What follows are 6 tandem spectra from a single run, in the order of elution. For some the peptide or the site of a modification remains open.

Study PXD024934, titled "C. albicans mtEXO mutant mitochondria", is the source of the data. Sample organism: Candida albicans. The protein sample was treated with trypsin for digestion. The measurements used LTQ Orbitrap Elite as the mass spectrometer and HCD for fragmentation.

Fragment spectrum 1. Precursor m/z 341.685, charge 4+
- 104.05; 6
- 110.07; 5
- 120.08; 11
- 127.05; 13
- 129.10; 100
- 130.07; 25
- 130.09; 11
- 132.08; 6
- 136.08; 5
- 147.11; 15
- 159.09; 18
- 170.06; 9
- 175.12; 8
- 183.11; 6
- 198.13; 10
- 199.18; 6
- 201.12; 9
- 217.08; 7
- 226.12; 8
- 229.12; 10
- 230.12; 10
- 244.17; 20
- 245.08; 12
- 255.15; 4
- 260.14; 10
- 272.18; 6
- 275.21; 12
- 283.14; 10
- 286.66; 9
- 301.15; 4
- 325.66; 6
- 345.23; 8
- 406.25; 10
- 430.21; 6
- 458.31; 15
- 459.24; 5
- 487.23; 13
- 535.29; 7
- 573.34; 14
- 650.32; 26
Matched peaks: y1 at 147.11 | y2 at 275.21 | y3 at 406.25 | y4 at 535.29 | y5 at 650.32 | y5++ at 325.66 | b3 at 301.15 | b4 at 487.23 | y1-H2O at 129.10 | y1-NH3 at 130.09 | b3-H2O at 283.14 | a4 at 459.24 | DKW internal at 430.21 | imm(M) at 104.05 | imm(W) at 159.09
Match: GDKWIIDEMKK with an M+1 precursor 99%
Modified residues: none
Elemental formula: C61H99N15O18S
Share of listed intensity explained: 50%
Measured neutral mass: 1362.711 Da (M+1 peak)

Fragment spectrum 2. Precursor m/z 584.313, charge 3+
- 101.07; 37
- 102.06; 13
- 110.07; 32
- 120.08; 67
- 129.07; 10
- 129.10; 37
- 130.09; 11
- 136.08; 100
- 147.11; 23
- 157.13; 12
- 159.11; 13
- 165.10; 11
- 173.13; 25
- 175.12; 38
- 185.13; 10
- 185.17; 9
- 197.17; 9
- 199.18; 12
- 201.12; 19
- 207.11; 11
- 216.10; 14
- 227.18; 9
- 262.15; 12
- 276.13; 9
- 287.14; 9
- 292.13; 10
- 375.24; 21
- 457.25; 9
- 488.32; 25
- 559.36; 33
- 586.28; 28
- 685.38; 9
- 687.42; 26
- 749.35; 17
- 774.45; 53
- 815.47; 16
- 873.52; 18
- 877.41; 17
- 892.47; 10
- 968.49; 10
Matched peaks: y1 at 175.12 | y2 at 262.15 | y3 at 375.24 | y4 at 488.32 | y5 at 559.36 | y6 at 687.42 | y7 at 774.45 | y8 at 873.52 | b4 at 457.25 | b5 at 586.28 | b6 at 749.35 | b7 at 877.41 | AI-CO internal at 157.13 | LS-CO internal at 173.13 | AI internal at 185.13 | IL-CO internal at 199.18 | LS internal at 201.12 | SQ internal at 216.10 | IL internal at 227.18 | SQA internal at 287.14 | YQ internal at 292.13 | imm(Q) at 101.07 | imm(E) at 102.06 | imm(Y) at 136.08
Match: KNDVEYQVSQAILSR with an M+1 precursor 99%
Modified residues: none
Elemental formula: C75H124N22O26
Share of listed intensity explained: 66%
Measured neutral mass: 1749.917 Da (M+1 peak)

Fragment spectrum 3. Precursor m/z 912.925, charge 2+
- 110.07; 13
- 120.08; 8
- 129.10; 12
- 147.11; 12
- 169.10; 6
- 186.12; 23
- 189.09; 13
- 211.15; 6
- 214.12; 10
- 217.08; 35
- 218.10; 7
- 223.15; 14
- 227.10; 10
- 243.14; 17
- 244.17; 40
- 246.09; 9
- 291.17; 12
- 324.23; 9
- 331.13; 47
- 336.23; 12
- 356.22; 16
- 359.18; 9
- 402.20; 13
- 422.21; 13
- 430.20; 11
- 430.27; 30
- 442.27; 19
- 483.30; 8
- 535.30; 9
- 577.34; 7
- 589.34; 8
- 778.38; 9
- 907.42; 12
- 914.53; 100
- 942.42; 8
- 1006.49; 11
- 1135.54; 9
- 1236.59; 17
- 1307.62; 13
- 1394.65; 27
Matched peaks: y1 at 147.11 | y3 at 291.17 | y4 at 422.21 | y5 at 535.30 | y7 at 778.38 | y8 at 907.42 | y9 at 1006.49 | y10 at 1135.54 | y11 at 1236.59 | y12 at 1307.62 | y13 at 1394.65 | b2 at 217.08 | b3 at 331.13 | b4 at 430.20 | y1-H2O at 129.10 | a2 at 189.09 | a4 at 402.20
Match: SENVSATEVENELMGSK with an M+1 precursor 99%
Modified residues: none
Elemental formula: C73H122N20O32S
Share of listed intensity explained: 42%
Measured neutral mass: 1823.835 Da (M+1 peak)

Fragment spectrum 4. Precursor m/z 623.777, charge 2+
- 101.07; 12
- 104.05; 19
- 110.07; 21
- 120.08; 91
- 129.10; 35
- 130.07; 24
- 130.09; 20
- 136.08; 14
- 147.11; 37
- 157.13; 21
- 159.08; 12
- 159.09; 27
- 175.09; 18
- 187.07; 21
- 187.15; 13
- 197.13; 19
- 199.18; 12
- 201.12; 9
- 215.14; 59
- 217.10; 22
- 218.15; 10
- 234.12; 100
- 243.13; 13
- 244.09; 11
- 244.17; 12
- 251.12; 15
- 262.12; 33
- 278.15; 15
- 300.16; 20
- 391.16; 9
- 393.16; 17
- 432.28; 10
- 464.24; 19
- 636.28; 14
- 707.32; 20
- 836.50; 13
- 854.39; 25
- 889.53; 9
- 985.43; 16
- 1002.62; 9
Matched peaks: y1 at 147.11 | y2 at 278.15 | y3 at 464.24 | y5 at 636.28 | y6 at 707.32 | y7 at 854.39 | y8 at 985.43 | b2 at 262.12 | b3 at 393.16 | y1-H2O at 129.10 | y1-NH3 at 130.09 | a2 at 234.12 | AGD internal at 244.09 | FAGD internal at 391.16 | imm(M) at 104.05 | imm(F) at 120.08 | imm(W) at 159.09
Match: NFMFAGDWMK 99%
Modified residues: none
Elemental formula: C58H79N13O14S2
Share of listed intensity explained: 57%
Measured neutral mass: 1245.539 Da

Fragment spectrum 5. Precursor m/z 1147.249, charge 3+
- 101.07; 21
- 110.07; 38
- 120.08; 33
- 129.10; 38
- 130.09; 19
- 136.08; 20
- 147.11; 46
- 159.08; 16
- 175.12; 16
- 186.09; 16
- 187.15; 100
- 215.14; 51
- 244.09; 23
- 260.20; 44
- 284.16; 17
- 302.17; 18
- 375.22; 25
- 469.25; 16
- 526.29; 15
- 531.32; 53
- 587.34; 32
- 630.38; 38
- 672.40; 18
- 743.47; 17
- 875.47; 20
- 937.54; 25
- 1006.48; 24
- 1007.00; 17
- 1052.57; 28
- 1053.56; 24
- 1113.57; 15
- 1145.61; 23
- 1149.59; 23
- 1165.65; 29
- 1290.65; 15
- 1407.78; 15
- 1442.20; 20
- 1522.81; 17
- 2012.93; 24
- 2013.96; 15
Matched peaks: y1 at 147.11 | y2 at 260.20 | y3 at 375.22 | y5 at 531.32 | y6 at 630.38 | y7 at 743.47 | y9 at 937.54 | y10 at 1052.57 | y11 at 1165.65 | y13 at 1407.78 | y14 at 1522.81 | y18++ at 1006.48 | y20++ at 1113.57 | b2 at 215.14 | b3 at 302.17 | y1-H2O at 129.10 | y1-NH3 at 130.09 | b3-H2O at 284.16 | b5-H2O at 469.25 | a2 at 187.15 | SA internal at 159.08 | AN internal at 186.09 | DQ internal at 244.09 | imm(Q) at 101.07 | imm(H) at 110.07
Match: TLSANAGLDQLETISNC[Carbamidomethyl]QDEIIDGHIVGVDLK with an M+1 precursor 85%
Modified residues: carbamidomethylation on C17
Elemental formula: C145H240N40O54S
Share of listed intensity explained: 70%
Measured neutral mass: 3438.725 Da (M+1 peak)

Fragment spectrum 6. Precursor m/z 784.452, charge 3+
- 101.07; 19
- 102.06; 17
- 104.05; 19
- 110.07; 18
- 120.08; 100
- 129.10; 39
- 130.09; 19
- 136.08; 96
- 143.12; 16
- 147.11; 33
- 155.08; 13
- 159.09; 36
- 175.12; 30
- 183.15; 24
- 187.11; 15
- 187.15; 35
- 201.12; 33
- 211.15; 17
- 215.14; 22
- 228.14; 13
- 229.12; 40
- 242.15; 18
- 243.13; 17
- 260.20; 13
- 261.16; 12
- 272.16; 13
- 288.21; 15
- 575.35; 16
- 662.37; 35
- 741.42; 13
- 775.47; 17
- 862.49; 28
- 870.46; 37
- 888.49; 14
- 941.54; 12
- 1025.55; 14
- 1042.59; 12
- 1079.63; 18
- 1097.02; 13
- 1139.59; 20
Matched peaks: y1 at 147.11 | y2 at 260.20 | b6 at 741.42 | b7 at 870.46 | y1-H2O at 129.10 | y1-NH3 at 130.09 | imm(Q) at 101.07 | imm(E) at 102.06 | imm(F) at 120.08
Match: KLEQEIEPPIGPLALVFTDIK with an M+1 precursor 60%
Measured neutral mass: 2350.334 Da (M+1 peak)